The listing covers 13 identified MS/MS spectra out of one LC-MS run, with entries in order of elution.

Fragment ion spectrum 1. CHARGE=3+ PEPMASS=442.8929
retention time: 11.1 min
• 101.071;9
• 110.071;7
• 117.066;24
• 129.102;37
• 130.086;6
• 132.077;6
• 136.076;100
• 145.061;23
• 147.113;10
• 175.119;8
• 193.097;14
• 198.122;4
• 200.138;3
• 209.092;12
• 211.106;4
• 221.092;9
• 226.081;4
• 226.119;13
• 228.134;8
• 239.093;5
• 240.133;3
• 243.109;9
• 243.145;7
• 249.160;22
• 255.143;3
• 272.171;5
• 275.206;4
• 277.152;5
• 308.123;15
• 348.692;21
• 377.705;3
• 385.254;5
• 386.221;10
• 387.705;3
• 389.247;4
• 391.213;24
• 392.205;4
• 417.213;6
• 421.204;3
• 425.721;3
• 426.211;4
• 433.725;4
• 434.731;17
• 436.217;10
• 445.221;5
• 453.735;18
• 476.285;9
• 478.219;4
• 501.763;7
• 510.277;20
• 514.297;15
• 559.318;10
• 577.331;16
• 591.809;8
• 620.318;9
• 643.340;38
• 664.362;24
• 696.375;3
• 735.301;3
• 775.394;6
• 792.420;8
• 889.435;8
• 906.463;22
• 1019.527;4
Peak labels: 147.113 is y1; 275.206 is y2; 389.247 is y3; 476.285 is y4; 577.331 is y5; 664.362 is y6; 792.420 is y7; 906.463 is y8; 453.735 is y8^2; 510.277 is y9^2; 591.809 is y10^2; 620.318 is y11^2; 145.061 is b2; 308.123 is b3; 421.204 is b4; 129.102 is y1-H2O; 130.086 is y1-NH3; 559.318 is y5-H2O; 775.394 is y7-NH3; 387.705 is y7-H2O^2; 889.435 is y8-NH3; 445.221 is y8-NH3^2; 501.763 is y9-NH3^2; 117.066 is a2; 193.097 is int. GY-CO; 200.138 is int. IN-CO; 221.092 is int. GY; 228.134 is int. IN; 243.109 is int. NQ; 243.145 is int. NK; 249.160 is int. YI-CO; 277.152 is int. YI; 101.071 is imm(Q); 136.076 is imm(Y)
Candidate: SGYINQSTSNKK (confident)
Chemical formula: C55H91N17O21; Precursor error: -0.5 ppm; Explained intensity: 66%

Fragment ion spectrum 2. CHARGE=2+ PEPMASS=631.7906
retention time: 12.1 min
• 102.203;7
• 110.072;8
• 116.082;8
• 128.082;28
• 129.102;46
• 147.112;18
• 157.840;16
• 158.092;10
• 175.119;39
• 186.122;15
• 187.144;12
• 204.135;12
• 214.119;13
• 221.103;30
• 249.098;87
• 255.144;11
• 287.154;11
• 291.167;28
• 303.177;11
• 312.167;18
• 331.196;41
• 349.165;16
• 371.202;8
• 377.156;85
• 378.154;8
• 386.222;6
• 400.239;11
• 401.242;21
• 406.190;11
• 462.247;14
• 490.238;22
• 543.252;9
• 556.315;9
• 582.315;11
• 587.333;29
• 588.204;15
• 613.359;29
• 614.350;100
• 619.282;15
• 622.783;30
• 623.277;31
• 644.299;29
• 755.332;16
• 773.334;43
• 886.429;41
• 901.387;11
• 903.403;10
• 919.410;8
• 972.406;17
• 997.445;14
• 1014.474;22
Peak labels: 147.112 is y1; 204.135 is y2; 291.167 is y3; 406.190 is y4; 543.252 is y5; 644.299 is y6; 773.334 is y7; 886.429 is y8; 1014.474 is y9; 249.098 is b2; 377.156 is b3; 490.238 is b4; 619.282 is b5; 972.406 is b8; 129.102 is y1-H2O; 186.122 is y2-H2O; 755.332 is y7-H2O; 997.445 is y9-NH3; 221.103 is a2; 349.165 is a3; 462.247 is a4; 622.783 is precursor-H2O^2; 623.277 is precursor-NH3^2; 110.072 is imm(H)
Candidate: (-17.03)-QHQIETHDSGK (confident)
Chemical formula: C52H79N17O20; Precursor error: -1.6 ppm; Explained intensity: 57%

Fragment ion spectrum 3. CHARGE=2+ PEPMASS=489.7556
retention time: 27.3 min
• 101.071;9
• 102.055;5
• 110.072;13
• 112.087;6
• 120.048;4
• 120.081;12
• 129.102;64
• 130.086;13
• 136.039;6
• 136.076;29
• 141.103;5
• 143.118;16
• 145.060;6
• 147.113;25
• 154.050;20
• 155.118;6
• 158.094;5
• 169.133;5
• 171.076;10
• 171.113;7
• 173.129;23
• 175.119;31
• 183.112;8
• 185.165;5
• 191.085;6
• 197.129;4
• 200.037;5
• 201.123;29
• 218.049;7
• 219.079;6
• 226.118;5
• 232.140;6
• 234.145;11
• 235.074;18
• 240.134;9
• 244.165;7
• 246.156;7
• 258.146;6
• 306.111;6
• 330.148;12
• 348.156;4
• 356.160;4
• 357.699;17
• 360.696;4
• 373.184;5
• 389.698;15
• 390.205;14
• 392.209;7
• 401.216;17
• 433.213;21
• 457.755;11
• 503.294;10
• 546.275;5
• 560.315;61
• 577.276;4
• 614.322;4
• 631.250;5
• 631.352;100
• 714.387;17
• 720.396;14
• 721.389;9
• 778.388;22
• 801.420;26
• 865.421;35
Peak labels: 175.119 is y1; 390.205 is y3; 503.294 is y4; 560.315 is y5; 631.352 is y6; 778.388 is y7; 389.698 is y7^2; 865.421 is y8; 433.213 is y8^2; 201.123 is b2; 348.156 is b3; 158.094 is y1-NH3; 373.184 is y3-NH3; 614.322 is y6-NH3; 714.387 is y7-CH4SO; 357.699 is y7-CH4SO^2; 801.420 is y8-CH4SO; 401.216 is y8-CH4SO^2; 183.112 is b2-H2O; 330.148 is b3-H2O; 173.129 is a2; 457.755 is precursor-CH4SO^2; 143.118 is int. GL-CO; 171.113 is int. GL; 191.085 is int. M(+15.99)A-CO; 219.079 is int. M(+15.99)A; 235.074 is int. SM(+15.99); 306.111 is int. SM(+15.99)A; 112.087 is imm(R-NH3)
Candidate: ISM(+15.99)AGLNTR (confident)
Chemical formula: C39H71N13O14S; Precursor error: +0.2 ppm; Explained intensity: 61%

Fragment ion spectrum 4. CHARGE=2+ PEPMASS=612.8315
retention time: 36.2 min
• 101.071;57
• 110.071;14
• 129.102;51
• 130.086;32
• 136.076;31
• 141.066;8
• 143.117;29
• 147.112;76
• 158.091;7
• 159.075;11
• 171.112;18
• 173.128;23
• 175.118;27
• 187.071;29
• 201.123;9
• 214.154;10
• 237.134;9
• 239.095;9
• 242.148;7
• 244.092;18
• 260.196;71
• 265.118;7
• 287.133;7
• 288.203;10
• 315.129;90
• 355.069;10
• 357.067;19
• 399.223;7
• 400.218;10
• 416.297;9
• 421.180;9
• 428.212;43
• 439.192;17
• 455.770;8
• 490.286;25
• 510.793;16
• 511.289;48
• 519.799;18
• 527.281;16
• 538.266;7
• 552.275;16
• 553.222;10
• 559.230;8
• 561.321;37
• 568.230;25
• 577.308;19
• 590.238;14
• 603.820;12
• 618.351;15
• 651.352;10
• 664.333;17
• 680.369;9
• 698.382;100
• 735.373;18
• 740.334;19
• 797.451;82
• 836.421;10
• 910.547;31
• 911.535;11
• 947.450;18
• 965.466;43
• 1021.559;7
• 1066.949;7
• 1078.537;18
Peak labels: 147.112 is y1; 260.196 is y2; 490.286 is y4; 561.321 is y5; 698.382 is y6; 797.451 is y7; 399.223 is y7^2; 455.770 is y8^2; 519.799 is y9^2; 577.308 is y10^2; 187.071 is b2; 315.129 is b3; 428.212 is b4; 527.281 is b5; 664.333 is b6; 735.373 is b7; 836.421 is b8; 965.466 is b9; 1078.537 is b10; 129.102 is y1-H2O; 130.086 is y1-NH3; 680.369 is y6-H2O; 1021.559 is y9-NH3; 510.793 is y9-H2O^2; 511.289 is y9-NH3^2; 947.450 is b9-H2O; 159.075 is a2; 287.133 is a3; 400.218 is a4; 603.820 is precursor-H2O^2; 214.154 is int. QL-CO; 237.134 is int. VH; 242.148 is int. QL; 244.092 is int. DQ; 439.192 is int. HATE; 101.071 is imm(Q); 110.071 is imm(H)
Candidate: ADQLVHATEIK (confident)
Chemical formula: C53H89N15O18; Precursor error: -2.1 ppm; Explained intensity: 73%

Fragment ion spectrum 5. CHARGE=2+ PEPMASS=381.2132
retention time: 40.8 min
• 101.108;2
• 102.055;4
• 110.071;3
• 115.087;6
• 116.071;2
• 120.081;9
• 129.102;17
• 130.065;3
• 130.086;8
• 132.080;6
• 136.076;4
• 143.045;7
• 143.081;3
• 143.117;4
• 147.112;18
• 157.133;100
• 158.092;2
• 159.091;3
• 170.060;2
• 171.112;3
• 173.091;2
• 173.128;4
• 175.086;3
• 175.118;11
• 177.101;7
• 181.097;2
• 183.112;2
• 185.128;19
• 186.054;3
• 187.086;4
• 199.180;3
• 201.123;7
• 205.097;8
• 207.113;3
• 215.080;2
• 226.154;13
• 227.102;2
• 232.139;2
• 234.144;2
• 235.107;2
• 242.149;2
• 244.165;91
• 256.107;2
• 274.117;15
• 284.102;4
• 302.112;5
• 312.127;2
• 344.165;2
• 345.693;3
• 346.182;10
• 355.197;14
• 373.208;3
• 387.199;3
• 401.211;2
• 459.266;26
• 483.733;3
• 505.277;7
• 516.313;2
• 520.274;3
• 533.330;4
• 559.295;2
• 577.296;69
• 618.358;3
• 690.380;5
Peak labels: 147.112 is y1; 244.165 is y2; 373.208 is y3; 520.274 is y4; 577.296 is y5; 690.380 is y6; 345.693 is y6^2; 185.128 is b2; 242.149 is b3; 129.102 is y1-H2O; 130.086 is y1-NH3; 226.154 is y2-H2O; 355.197 is y3-H2O; 157.133 is a2; 143.117 is int. LG-CO; 171.112 is int. LG; 177.101 is int. GF-CO; 205.097 is int. GF; 227.102 is int. EP; 101.108 is imm(K); 102.055 is imm(E); 120.081 is imm(F)
Candidate: ALGFEPK (confident)
Chemical formula: C36H56N8O10; Precursor error: -0.1 ppm; Explained intensity: 69%

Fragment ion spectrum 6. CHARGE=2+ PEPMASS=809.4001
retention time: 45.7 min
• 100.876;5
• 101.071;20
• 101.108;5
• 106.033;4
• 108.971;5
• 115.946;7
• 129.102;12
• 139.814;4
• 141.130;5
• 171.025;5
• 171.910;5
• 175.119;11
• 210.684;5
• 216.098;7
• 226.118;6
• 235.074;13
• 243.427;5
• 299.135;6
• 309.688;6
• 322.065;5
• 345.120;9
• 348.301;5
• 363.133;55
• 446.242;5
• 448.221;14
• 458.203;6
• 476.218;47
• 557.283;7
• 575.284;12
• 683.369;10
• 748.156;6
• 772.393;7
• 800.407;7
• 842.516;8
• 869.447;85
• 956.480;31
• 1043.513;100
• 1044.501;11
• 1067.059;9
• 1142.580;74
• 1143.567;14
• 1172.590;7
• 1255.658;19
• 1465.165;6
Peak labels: 175.119 is y1; 772.393 is y7; 869.447 is y8; 956.480 is y9; 1043.513 is y10; 1142.580 is y11; 1255.658 is y12; 235.074 is b2; 363.133 is b3; 476.218 is b4; 575.284 is b5; 299.135 is b3-CH4SO; 345.120 is b3-H2O; 458.203 is b4-H2O; 448.221 is a4; 216.098 is int. SQ; 101.071 is imm(Q)
Candidate: M(+15.99)SQIVSSPPNTGEVR (confident)
Chemical formula: C66H112N20O25S; Precursor error: +1.7 ppm; Explained intensity: 74%

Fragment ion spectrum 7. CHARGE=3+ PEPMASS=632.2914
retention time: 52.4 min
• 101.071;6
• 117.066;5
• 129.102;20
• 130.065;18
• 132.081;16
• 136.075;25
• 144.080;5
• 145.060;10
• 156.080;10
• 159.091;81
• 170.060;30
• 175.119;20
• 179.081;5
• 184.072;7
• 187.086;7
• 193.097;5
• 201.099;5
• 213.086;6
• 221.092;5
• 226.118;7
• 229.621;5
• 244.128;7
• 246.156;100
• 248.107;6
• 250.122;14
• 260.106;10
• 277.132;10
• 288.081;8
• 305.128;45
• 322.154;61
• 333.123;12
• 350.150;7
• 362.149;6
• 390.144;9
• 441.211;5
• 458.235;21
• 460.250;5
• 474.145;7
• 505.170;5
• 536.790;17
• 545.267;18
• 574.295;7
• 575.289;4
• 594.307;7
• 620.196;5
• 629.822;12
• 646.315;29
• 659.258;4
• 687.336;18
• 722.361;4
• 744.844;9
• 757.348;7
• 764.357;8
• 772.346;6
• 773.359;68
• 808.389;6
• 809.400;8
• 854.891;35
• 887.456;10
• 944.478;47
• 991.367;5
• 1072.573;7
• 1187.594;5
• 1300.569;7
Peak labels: 175.119 is y1; 246.156 is y2; 458.235 is y4; 229.621 is y4^2; 545.267 is y5; 646.315 is y6; 887.456 is y8; 944.478 is y9; 1072.573 is y10; 536.790 is y10^2; 1187.594 is y11; 594.307 is y11^2; 629.822 is y12^2; 687.336 is y13^2; 744.844 is y14^2; 773.359 is y15^2; 854.891 is y16^2; 350.150 is b2; 441.211 is y4-NH3; 757.348 is y7-NH3; 764.357 is y15-H2O^2; 322.154 is a2; 193.097 is int. YG-CO; 213.086 is int. PD; 221.092 is int. YG; 244.128 is int. DK; 288.081 is int. GDD; 101.071 is imm(Q); 136.075 is imm(Y); 159.091 is imm(W)
Candidate: WYGDDADKGIQTSPDAR (confident)
Chemical formula: C81H119N23O30; Precursor error: +1.6 ppm; Explained intensity: 67%

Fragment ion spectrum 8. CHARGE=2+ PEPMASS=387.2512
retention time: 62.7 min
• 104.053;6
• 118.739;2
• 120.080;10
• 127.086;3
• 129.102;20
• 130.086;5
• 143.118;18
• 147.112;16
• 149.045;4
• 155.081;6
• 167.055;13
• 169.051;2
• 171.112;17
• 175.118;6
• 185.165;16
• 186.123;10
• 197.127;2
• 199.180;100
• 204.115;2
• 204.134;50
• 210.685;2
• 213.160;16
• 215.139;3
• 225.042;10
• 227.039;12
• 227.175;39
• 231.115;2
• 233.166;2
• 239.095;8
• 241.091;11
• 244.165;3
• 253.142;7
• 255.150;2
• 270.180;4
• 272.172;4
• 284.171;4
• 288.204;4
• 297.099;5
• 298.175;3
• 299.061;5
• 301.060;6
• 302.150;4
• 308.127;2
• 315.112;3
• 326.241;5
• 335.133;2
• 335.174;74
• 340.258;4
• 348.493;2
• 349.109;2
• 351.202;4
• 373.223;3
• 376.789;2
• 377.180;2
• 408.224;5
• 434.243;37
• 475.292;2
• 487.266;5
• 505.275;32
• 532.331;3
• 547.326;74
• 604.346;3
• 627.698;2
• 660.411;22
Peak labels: 147.112 is y1; 204.134 is y2; 335.174 is y3; 434.243 is y4; 547.326 is y5; 660.411 is y6; 227.175 is b2; 340.258 is b3; 129.102 is y1-H2O; 130.086 is y1-NH3; 186.123 is y2-H2O; 199.180 is a2; 185.165 is int. IV-CO; 213.160 is int. IV; 231.115 is int. VM; 326.241 is int. LIV; 104.053 is imm(M)
Candidate: LLIVMGK (confident)
Chemical formula: C36H68N8O8S; Precursor error: -0.3 ppm; Explained intensity: 66%
Further peaks fit a co-eluting peptide: GLVPGFGK (2+, m/z 387.73): 171.112 is b2; 270.180 is b3; 351.202 is y3; 408.224 is y4; 505.275 is y5; 604.346 is y6

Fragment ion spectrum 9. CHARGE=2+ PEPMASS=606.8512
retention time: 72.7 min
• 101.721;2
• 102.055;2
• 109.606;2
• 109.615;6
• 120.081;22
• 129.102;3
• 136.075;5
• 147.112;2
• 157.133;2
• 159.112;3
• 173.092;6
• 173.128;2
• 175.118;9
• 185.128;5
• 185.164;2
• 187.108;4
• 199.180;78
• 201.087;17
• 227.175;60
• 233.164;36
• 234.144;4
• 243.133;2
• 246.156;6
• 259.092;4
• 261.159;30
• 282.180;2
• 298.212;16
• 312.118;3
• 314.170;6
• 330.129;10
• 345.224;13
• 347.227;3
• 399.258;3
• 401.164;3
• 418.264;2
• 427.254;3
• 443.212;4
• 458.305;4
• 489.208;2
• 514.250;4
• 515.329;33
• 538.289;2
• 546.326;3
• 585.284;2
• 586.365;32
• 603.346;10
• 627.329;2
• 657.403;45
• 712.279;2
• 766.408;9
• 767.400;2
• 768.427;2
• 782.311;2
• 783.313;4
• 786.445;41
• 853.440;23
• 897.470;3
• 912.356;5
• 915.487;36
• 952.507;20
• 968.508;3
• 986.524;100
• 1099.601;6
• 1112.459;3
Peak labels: 175.118 is y1; 246.156 is y2; 345.224 is y3; 458.305 is y4; 515.329 is y5; 586.365 is y6; 657.403 is y7; 786.445 is y8; 915.487 is y9; 986.524 is y10; 1099.601 is y11; 227.175 is b2; 298.212 is b3; 427.254 is b4; 627.329 is b6; 768.427 is y8-H2O; 897.470 is y9-H2O; 968.508 is y10-H2O; 538.289 is b5-H2O; 199.180 is a2; 399.258 is a4; 157.133 is int. LA-CO; 173.092 is int. AE-CO; 185.128 is int. LA; 201.087 is int. AE; 259.092 is int. EE; 312.118 is int. AEE-H2O; 314.170 is int. LAE; 330.129 is int. AEE; 401.164 is int. AEEA; 443.212 is int. LAEE; 102.055 is imm(E)
Candidate: LLAEEAAGIVAR (confident)
Chemical formula: C53H93N15O17; Precursor error: +0.4 ppm; Explained intensity: 72%
Further peaks fit a co-eluting peptide: FLVSYGGAALSK (2+, m/z 606.83): 147.112 is y1; 234.144 is y2; 261.159 is b2; 347.227 is y3; 418.264 is y4; 546.326 is y6; 603.346 is y7; 766.408 is y8; 853.440 is y9; 952.507 is y10

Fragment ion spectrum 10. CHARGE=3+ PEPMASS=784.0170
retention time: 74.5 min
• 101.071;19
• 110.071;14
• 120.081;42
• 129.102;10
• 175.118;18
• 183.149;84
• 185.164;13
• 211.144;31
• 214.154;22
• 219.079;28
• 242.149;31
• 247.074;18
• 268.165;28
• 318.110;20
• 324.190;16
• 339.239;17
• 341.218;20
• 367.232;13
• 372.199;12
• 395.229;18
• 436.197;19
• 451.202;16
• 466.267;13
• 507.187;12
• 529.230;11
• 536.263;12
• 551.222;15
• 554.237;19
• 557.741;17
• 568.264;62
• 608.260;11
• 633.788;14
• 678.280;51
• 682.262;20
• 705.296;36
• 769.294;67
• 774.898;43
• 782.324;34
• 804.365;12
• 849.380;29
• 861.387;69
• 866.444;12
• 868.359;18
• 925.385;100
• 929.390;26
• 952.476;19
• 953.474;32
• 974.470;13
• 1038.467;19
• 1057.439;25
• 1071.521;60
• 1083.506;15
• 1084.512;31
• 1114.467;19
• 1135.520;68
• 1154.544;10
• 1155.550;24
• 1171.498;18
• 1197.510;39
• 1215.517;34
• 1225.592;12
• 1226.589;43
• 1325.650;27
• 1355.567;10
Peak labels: 175.118 is y1; 436.197 is y3; 551.222 is y4; 682.262 is y5; 769.294 is y6; 868.359 is y7; 925.385 is y8; 1038.467 is y9; 1135.520 is y10; 568.264 is y10^2; 247.074 is b2; 318.110 is b3; 554.237 is b5; 782.324 is b8; 929.390 is b9; 1057.439 is b10; 529.230 is b10^2; 1114.467 is b11; 557.741 is b11^2; 1215.517 is b12; 608.260 is b12^2; 372.199 is y3-CH4SO; 705.296 is y6-CH4SO; 804.365 is y7-CH4SO; 974.470 is y9-CH4SO; 1071.521 is y10-CH4SO; 536.263 is y10-CH4SO^2; 861.387 is y16-H2O^2; 1197.510 is b12-H2O; 219.079 is a2; 183.149 is int. PI-CO; 211.144 is int. PI; 268.165 is int. PIG; 367.232 is int. PIGV; 101.071 is imm(Q); 110.071 is imm(H); 120.081 is imm(F)
Candidate: DMAVHGGNFQGTPIGVSMDNM(+15.99)R (confident)
Chemical formula: C96H152N30O33S3; Precursor error: -0.4 ppm; Explained intensity: 67%

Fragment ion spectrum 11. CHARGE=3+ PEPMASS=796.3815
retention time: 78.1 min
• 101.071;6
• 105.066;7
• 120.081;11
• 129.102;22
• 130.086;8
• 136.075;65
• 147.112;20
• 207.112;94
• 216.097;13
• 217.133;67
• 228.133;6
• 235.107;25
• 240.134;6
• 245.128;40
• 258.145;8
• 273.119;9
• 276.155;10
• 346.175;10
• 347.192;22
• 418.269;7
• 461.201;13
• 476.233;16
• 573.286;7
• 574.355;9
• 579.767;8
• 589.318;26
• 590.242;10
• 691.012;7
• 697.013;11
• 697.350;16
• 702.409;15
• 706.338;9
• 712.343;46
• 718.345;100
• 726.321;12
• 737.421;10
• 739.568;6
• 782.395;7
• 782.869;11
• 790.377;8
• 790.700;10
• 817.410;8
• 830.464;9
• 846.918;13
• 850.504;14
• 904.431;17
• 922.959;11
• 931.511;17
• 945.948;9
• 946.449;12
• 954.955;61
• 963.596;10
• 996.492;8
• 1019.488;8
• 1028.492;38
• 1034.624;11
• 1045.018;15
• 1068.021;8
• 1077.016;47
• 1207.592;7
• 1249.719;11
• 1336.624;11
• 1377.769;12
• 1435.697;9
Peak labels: 147.112 is y1; 276.155 is y2; 347.192 is y3; 476.233 is y4; 589.318 is y5; 702.409 is y6; 830.464 is y7; 931.511 is y8; 1207.592 is y10; 1336.624 is y11; 1435.697 is y12; 718.345 is y12^2; 782.395 is y13^2; 846.918 is y14^2; 904.431 is y15^2; 954.955 is y16^2; 1028.492 is y17^2; 1077.016 is y18^2; 235.107 is b2; 129.102 is y1-H2O; 130.086 is y1-NH3; 258.145 is y2-H2O; 922.959 is y16-CH4SO^2; 945.948 is y16-H2O^2; 946.449 is y16-NH3^2; 996.492 is y17-CH4SO^2; 1019.488 is y17-H2O^2; 1045.018 is y18-CH4SO^2; 1068.021 is y18-H2O^2; 207.112 is a2; 790.377 is precursor-H2O^3; 790.700 is precursor-NH3^3; 217.133 is int. PF-CO; 245.128 is int. PF; 346.175 is int. PFT; 461.201 is int. PFTD; 590.242 is int. PFTDE; 101.071 is imm(Q); 120.081 is imm(F); 136.075 is imm(Y)
Candidate: AYPFTDEKVEEM(+15.99)TQILEAEK (confident)
Chemical formula: C105H163N23O38S; Precursor error: -1.0 ppm; Explained intensity: 77%
Further peaks fit a co-eluting peptide: SQGASQAILYGVGLTK (2+, m/z 796.93): 216.097 is b2; 273.119 is b3; 574.355 is y6; 737.421 is y7; 850.504 is y8; 1034.624 is y10; 1249.719 is y12; 1377.769 is y14

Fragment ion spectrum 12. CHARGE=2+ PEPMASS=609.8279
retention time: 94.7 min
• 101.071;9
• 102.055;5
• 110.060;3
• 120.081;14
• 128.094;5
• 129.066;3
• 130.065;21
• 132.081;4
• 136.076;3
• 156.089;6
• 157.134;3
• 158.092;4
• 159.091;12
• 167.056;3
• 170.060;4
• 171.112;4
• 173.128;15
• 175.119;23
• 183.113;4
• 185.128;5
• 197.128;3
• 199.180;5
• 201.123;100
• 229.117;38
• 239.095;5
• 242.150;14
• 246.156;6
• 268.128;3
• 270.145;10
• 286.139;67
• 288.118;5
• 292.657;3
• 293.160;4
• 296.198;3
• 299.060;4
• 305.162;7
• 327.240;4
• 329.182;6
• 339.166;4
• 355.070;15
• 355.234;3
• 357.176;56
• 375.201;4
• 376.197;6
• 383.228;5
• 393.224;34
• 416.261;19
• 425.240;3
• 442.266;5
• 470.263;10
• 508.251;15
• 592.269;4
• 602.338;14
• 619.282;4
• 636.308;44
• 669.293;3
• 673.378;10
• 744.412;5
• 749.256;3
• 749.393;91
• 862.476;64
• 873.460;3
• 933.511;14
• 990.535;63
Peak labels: 175.119 is y1; 246.156 is y2; 393.224 is y3; 508.251 is y4; 636.308 is y5; 749.393 is y6; 375.201 is y6^2; 862.476 is y7; 933.511 is y8; 990.535 is y9; 229.117 is b2; 286.139 is b3; 357.176 is b4; 470.263 is b5; 158.092 is y1-NH3; 376.197 is y3-NH3; 619.282 is y5-NH3; 268.128 is b3-H2O; 339.166 is b4-H2O; 201.123 is a2; 329.182 is a4; 442.266 is a5; 129.066 is int. GA; 157.134 is int. AI-CO; 171.112 is int. LG; 185.128 is int. AI; 242.150 is int. LQ; 355.234 is int. ILQ; 101.071 is imm(Q); 120.081 is imm(F)
Candidate: DLGAILQDFAR (confident)
Chemical formula: C54H87N15O17; Precursor error: +0.7 ppm; Explained intensity: 77%

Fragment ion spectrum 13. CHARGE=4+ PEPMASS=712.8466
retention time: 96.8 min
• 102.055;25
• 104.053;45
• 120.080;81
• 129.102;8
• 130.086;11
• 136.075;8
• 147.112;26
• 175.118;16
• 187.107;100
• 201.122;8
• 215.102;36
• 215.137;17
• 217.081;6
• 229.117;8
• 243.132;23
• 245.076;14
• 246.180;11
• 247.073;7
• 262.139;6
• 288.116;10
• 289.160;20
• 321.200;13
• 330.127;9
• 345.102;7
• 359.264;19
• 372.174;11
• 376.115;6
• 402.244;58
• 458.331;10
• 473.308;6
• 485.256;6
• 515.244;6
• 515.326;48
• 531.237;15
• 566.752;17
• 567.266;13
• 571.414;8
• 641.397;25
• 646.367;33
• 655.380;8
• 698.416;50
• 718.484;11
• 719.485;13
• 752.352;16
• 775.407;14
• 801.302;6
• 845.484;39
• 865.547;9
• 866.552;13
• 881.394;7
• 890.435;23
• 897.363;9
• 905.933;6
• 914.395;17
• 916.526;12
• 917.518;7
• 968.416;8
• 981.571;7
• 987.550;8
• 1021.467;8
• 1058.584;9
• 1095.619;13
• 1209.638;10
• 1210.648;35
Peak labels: 175.118 is y1; 289.160 is y2; 402.244 is y3; 515.326 is y4; 646.367 is y5; 775.407 is y6; 890.435 is y7; 1021.467 is y8; 288.116 is b3; 515.244 is b5; 905.933 is b18-NH3^2; 376.115 is int. MDE; 102.055 is imm(E); 104.053 is imm(M); 136.075 is imm(Y)
Candidate: ATDLNQGVVYGVHTAETAMDEMLINR (probable)
Chemical formula: C120H194N34O42S2; Precursor error: +1.5 ppm; Explained intensity: 28%

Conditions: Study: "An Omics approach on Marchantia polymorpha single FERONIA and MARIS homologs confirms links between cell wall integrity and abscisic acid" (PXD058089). The sample analysed here came from Marchantia polymorpha. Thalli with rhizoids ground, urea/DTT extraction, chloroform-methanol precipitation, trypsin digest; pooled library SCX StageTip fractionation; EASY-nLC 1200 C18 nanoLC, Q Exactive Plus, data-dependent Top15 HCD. Sample conditions: run type: fraction series; material: thallus with rhizoids; pooled conditions: Tak-1, Tak-2, Mpfer-1, Mpmri-1; extract: strong cation exchange fractionation; fraction: SCX fraction 7. Proteins were proteolysed with trypsin. Mass spectrometer: Q Exactive Plus. Fragmentation method: HCD.